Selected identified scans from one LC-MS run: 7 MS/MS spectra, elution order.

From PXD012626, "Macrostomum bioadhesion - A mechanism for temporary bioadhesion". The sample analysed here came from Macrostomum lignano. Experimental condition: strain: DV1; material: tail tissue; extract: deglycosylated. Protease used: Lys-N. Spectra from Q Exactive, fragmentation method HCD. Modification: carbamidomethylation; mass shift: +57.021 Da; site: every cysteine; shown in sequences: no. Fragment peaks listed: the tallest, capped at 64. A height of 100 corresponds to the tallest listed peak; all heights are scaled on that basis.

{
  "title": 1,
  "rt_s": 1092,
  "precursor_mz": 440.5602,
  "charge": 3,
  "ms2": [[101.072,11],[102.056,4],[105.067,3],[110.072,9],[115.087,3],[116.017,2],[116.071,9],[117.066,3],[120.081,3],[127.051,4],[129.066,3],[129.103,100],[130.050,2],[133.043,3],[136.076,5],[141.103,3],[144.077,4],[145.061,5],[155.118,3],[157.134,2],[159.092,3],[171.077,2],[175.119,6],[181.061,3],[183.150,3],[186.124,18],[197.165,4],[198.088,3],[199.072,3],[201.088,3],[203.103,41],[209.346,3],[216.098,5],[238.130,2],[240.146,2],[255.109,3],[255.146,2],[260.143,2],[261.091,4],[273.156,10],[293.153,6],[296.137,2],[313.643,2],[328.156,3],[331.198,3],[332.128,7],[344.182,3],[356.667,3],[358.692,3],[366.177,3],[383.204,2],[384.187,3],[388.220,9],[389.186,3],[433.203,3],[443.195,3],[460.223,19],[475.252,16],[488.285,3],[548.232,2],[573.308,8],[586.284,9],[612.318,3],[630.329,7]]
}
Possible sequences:
#1 KMEALGSQSGKPS [almost certain]
Theoretical neutral mass: 1318.6551 Da
Order not fixed by the main ion series: K1-M2, S7-Q8, P12-S13
Ion assignments: y2 = 203.103 | y3 = 331.198 | y4 = 388.220 | y5 = 475.252 | y5^2 = 238.130 | b2 = 260.143 | b3 = 389.186 | b4 = 460.223 | b5 = 573.308 | b6 = 630.329 | y6-17 = 586.284 | y6-18^2 = 293.153 | b4-17 = 443.195 | b6-18 = 612.318 | internal SGK-18 = 255.146 | internal SGK = 273.156 | internal MEA = 332.128 | Q immonium = 101.072 | E immonium = 102.056

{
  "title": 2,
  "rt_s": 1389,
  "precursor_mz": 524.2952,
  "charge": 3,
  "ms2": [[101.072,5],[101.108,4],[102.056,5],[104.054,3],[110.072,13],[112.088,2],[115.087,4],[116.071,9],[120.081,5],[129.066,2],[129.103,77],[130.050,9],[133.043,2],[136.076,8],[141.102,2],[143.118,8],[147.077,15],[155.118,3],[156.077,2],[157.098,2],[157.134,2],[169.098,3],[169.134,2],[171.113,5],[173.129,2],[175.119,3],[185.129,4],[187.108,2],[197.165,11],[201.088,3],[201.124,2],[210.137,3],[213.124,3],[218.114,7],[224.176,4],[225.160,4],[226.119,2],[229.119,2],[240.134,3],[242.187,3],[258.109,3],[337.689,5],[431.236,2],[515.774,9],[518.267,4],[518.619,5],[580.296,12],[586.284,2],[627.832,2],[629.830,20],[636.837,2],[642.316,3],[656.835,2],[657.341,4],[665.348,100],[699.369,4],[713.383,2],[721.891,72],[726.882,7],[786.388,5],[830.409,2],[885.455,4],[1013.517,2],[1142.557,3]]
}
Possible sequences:
#1 KLAVEQVERSAQRG [almost certain]
Theoretical neutral mass: 1569.8587 Da
Order not fixed by the main ion series: Q6-E8, A11-G14
Ion assignments: y4 = 431.236 | y5 = 518.267 | y6^2 = 337.689 | y9^2 = 515.774 | y10^2 = 580.296 | y11^2 = 629.830 | y12^2 = 665.348 | y13^2 = 721.891 | b2 = 242.187 | y6-17 = 657.341 | y7-17 = 786.388 | y8-17 = 885.455 | y9-17 = 1013.517 | y10-17 = 1142.557 | y12-17^2 = 656.835 | y13-17^2 = 713.383 | b2-18 = 224.176 | b2-17 = 225.160 | a1 = 101.108 | precursor-17^3 = 518.619 | internal AV-28 = 143.118 | internal LA-28 = 157.134 | internal AV = 171.113 | internal LA = 185.129 | internal VE-28 = 201.124 | internal VE = 229.119 | internal EQ = 258.109 | Q immonium = 101.072 | E immonium = 102.056 | R-17 immonium = 112.088

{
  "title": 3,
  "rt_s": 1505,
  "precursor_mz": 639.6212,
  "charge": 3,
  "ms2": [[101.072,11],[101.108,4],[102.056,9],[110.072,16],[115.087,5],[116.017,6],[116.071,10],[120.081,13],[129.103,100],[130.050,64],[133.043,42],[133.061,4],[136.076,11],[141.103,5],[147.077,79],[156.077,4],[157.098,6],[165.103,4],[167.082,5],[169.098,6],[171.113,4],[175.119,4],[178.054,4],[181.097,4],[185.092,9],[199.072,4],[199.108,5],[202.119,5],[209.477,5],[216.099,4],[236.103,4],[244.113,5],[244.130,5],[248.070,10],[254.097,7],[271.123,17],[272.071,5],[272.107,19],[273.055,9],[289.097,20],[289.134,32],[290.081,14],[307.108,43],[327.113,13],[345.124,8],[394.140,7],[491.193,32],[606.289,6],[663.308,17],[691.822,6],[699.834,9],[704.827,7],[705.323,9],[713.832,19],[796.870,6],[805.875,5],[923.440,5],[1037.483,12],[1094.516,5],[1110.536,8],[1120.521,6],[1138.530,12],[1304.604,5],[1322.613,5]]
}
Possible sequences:
#1 KCPANSRYSFNTPSCQ [highly likely]
Theoretical neutral mass: 1915.8305 Da
Order not fixed by the main ion series: K1-C2, P3-F10
Ion assignments: y1 = 147.077 | y2 = 307.108 | y3 = 394.140 | y4 = 491.193 | b2 = 289.134 | b10^2 = 606.289 | b11^2 = 663.308 | b12^2 = 713.832 | b14^2 = 805.875 | y1-17 = 130.050 | y2-18 = 289.097 | y2-17 = 290.081 | b2-18 = 271.123 | b2-17 = 272.107 | b12-18^2 = 704.827 | b12-17^2 = 705.323 | b14-18^2 = 796.870 | a1 = 101.108 | internal PA-28 = 141.103 | internal PS-28 = 157.098 | internal PS-18 = 167.082 | internal PA = 169.098 | internal TP-28 = 171.113 | internal TP-18 = 181.097 | internal PS = 185.092 | internal TP = 199.108 | internal NT = 216.099 | internal SC = 248.070 | internal PSC-18 = 327.113 | internal PSC = 345.124 | Q immonium = 101.072 | F immonium = 120.081 | C(cam) immonium = 133.043 | Y immonium = 136.076

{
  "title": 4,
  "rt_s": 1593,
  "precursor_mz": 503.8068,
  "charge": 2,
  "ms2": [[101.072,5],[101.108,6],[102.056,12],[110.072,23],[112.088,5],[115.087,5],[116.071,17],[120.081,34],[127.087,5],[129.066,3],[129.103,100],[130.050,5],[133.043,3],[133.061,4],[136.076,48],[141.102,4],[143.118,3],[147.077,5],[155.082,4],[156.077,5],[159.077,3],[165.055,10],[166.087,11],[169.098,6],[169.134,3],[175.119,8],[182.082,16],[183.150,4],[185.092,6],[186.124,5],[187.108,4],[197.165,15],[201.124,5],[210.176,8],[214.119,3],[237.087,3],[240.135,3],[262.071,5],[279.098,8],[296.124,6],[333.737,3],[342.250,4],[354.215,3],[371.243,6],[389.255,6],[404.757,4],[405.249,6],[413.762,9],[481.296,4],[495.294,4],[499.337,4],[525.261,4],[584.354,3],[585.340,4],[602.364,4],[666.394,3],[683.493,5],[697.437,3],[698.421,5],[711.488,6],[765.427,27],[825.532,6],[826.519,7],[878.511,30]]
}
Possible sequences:
#1 KLTRIVNY [almost certain]
Theoretical neutral mass: 1005.5971 Da
Order not fixed by the main ion series: T3-R4, I5-V6
Ion assignments: y1 = 182.082 | y2 = 296.124 | y6 = 765.427 | y7 = 878.511 | b4 = 499.337 | b6 = 711.488 | b7 = 825.532 | y2-17 = 279.098 | b7-17^2 = 404.757 | a1 = 101.108 | a6 = 683.493 | precursor-17^2 = 495.294 | internal LTR = 371.243 | R-17 immonium = 112.088 | Y immonium = 136.076

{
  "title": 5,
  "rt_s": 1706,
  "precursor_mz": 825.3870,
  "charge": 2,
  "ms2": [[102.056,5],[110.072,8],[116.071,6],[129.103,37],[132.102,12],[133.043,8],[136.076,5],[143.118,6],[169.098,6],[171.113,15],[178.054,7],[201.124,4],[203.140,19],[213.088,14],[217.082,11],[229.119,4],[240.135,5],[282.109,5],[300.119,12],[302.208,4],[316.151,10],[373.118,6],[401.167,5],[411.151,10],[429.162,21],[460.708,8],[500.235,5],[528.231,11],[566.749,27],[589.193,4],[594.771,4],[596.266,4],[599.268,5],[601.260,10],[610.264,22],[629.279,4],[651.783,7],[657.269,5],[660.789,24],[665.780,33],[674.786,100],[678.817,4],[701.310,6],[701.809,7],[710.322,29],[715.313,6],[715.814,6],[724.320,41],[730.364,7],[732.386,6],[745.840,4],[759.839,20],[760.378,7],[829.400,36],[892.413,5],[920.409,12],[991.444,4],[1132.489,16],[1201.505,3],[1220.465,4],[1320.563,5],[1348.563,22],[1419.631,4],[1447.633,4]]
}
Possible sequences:
#1 KCTRDVCPDSEVAL [almost certain]
Theoretical neutral mass: 1648.7549 Da
Order not fixed by the main ion series: K1-V6, P8-D9
Ion assignments: y1 = 132.102 | y2 = 203.140 | y3 = 302.208 | y7 = 730.364 | b6 = 760.378 | b7 = 920.409 | b7^2 = 460.708 | b9 = 1132.489 | b9^2 = 566.749 | b10^2 = 610.264 | b11 = 1348.563 | b11^2 = 674.786 | b12 = 1447.633 | b12^2 = 724.320 | b13^2 = 759.839 | b10-18 = 1201.505 | b10-18^2 = 601.260 | b11-18^2 = 665.780 | b12-18^2 = 715.313 | b12-17^2 = 715.814 | a6 = 732.386 | a7 = 892.413 | a11 = 1320.563 | a12 = 1419.631 | internal VA-28 = 143.118 | internal VA = 171.113 | internal EV-28 = 201.124 | internal PD = 213.088 | internal SE = 217.082 | internal EV = 229.119 | internal PDS-18 = 282.109 | internal PDS = 300.119 | internal SEV = 316.151 | internal CPD = 373.118 | internal PDSE = 429.162 | internal PDSEV = 528.231 | internal PDSEVA = 599.268 | E immonium = 102.056 | C(cam) immonium = 133.043

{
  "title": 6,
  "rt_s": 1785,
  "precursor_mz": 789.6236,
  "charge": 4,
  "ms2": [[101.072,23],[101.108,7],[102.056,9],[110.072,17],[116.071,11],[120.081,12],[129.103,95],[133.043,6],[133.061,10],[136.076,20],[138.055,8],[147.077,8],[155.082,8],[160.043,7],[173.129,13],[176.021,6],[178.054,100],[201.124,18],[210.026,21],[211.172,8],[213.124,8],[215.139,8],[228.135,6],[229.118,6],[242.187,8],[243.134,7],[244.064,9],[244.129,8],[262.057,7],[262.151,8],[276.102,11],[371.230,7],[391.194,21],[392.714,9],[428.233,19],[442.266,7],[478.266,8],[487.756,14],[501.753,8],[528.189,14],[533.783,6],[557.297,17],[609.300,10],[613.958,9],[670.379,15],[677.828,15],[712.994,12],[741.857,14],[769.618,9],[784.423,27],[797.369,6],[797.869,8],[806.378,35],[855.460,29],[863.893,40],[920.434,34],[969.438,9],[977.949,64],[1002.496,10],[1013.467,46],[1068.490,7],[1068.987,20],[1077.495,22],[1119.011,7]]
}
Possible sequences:
#1 KLEADINAM(+15.99)QADLDEQHNEVRQAEERS [almost certain]
Theoretical neutral mass: 3154.4585 Da
Order not fixed by the main ion series: K1-L2, N18-E19, V20-E24, R26-S27
Ion assignments: y2 = 262.151 | y3 = 391.194 | y8^2 = 487.756 | y10^2 = 609.300 | y11^2 = 677.828 | y12^2 = 741.857 | y13^2 = 806.378 | y14^2 = 863.893 | y15^2 = 920.434 | y15^3 = 613.958 | y16^2 = 977.949 | y17^2 = 1013.467 | y18^2 = 1077.495 | b2 = 242.187 | b3 = 371.230 | b4 = 442.266 | b5 = 557.297 | b6 = 670.379 | b7 = 784.423 | b7^2 = 392.714 | b8 = 855.460 | b8^2 = 428.233 | b9 = 1002.496 | b9^2 = 501.753 | y13-18^2 = 797.369 | y13-17^2 = 797.869 | y16-17^2 = 969.438 | y18-18^2 = 1068.490 | y18-17^2 = 1068.987 | b4-17^2 = 213.124 | a1 = 101.108 | internal DI-28 = 201.124 | internal LE-28 = 215.139 | internal IN = 228.135 | internal DI = 229.118 | internal LE = 243.134 | internal M(+15.99)Q = 276.102 | Q immonium = 101.072 | E immonium = 102.056 | H immonium = 110.072

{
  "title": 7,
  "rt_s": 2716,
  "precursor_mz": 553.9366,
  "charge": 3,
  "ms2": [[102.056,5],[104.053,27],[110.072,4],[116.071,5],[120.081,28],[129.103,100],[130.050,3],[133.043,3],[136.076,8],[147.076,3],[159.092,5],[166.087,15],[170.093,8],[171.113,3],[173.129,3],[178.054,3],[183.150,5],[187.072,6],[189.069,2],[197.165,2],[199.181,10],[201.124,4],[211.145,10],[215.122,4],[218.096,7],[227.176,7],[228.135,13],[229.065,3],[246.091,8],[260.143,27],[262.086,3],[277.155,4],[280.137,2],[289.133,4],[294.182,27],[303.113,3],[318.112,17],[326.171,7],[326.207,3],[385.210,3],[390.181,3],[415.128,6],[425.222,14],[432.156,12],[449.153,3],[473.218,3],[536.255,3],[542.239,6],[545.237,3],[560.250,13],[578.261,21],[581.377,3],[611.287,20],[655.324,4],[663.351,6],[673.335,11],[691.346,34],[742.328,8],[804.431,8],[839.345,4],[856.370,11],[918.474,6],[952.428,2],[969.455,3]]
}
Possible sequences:
#1 KCTTSILNMGEMKF [almost certain]
Theoretical neutral mass: 1658.7830 Da
Order not fixed by the main ion series: K1-C2, T4-S5, G10-E11
Ion assignments: y1 = 166.087 | y2 = 294.182 | y3 = 425.222 | y5 = 611.287 | y6 = 742.328 | y7 = 856.370 | y8 = 969.455 | b2 = 289.133 | b3 = 390.181 | b5 = 578.261 | b6 = 691.346 | b7 = 804.431 | b8 = 918.474 | y2-17 = 277.155 | y4-18 = 536.255 | y7-17 = 839.345 | y8-17 = 952.428 | b4-18 = 473.218 | b5-18 = 560.250 | b6-18 = 673.335 | a6 = 663.351 | internal SI-28 = 173.129 | internal GE = 187.072 | internal MG = 189.069 | internal IL-28 = 199.181 | internal SI = 201.124 | internal NM-28 = 218.096 | internal IL = 227.176 | internal LN = 228.135 | internal NM = 246.091 | internal MK = 260.143 | internal CT = 262.086 | internal NMG = 303.113 | internal MGE = 318.112 | internal NMGE = 432.156 | internal MGEM = 449.153 | E immonium = 102.056 | M immonium = 104.053 | F immonium = 120.081 | C(cam) immonium = 133.043